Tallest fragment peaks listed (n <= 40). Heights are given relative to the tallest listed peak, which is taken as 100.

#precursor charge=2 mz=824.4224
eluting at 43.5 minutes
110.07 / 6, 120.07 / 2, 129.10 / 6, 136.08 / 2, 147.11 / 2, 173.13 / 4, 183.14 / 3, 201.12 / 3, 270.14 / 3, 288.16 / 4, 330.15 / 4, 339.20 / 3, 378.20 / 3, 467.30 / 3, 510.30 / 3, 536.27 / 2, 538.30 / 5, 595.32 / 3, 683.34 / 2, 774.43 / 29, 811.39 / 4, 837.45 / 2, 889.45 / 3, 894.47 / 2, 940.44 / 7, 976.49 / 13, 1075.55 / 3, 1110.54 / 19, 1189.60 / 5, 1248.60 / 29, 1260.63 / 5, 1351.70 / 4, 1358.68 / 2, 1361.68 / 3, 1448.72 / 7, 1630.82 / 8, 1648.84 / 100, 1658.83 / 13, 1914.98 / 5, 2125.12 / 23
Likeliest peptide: SLSIHGIEGAFSASGSK, firm
Mods: none; Chemical formula: C71H114N20O25; Theoretical neutral mass: 1646.8264 Da; Precursor error: +2.3 ppm; Explained intensity: 21%; Bonds covered: 10 of 16; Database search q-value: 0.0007; Observed mass: 1646.830 Da; Termini: one end was not made by the enzyme; Stretches of unproven order: S1-L2, I4-H5, S12-A13, S14-K17
Peak labels: 110.07: imm. H, 173.13: a2, 201.12: b2, 270.14: b3-H2O, 288.16: b3, 378.20: y4, 510.30: a5, 536.27: y6, 538.30: b5, 595.32: b6, 683.34: y7, 811.39: y9, 837.45: b8, 894.47: b9, 940.44: y10, 1110.54: y12

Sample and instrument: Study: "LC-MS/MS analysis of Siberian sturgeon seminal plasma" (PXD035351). Organism: Acipenser baerii. Sample conditions: material: seminal plasma; treatment: LH-RH injection. Proteins were cut into peptides with trypsin. Mass spectrometer used: Orbitrap Exploris 480.